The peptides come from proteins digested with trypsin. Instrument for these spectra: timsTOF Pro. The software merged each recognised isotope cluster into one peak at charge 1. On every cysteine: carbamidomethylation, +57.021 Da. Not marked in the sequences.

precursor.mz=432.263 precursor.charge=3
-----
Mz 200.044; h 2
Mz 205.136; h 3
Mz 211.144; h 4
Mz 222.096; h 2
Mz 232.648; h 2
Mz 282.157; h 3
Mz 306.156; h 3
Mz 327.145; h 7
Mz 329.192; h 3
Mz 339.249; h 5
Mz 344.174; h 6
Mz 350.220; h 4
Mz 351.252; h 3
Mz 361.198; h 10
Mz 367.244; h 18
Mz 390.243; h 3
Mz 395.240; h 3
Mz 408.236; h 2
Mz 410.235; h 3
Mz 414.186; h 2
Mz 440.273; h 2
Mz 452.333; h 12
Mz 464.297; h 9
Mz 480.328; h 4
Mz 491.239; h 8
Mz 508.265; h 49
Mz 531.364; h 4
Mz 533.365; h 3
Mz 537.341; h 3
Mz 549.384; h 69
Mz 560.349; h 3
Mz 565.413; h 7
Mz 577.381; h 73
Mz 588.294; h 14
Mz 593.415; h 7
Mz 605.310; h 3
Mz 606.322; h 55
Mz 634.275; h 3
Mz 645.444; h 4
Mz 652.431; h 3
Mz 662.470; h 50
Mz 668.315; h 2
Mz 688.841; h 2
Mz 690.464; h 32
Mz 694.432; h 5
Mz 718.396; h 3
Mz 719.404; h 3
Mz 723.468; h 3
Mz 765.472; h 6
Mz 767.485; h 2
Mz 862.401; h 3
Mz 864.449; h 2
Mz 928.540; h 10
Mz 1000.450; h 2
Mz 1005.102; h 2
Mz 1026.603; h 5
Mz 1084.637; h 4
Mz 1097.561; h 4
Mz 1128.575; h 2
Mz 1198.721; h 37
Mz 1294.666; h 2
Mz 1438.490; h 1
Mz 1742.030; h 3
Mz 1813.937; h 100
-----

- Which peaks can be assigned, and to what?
  b2 = 211.14; a3 = 339.25; y2-NH3 = 344.17; b3-NH3 = 350.22; y2 = 361.20; b3 = 367.24; b4 = 464.30; LRPL internal = 480.33; y3-NH3 = 491.24; y3 = 508.27; a5 = 549.38; b5-NH3 = 560.35; b5 = 577.38; y4-NH3 = 588.29; a6 = 662.47; b6 = 690.46; y5 = 718.40; y7 = 928.54; y8 = 1084.64

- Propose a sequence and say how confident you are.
  PLRPLLPFWR
Assignment confidence: 99%

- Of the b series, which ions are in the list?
  b2, b3, b4, b5 and b6.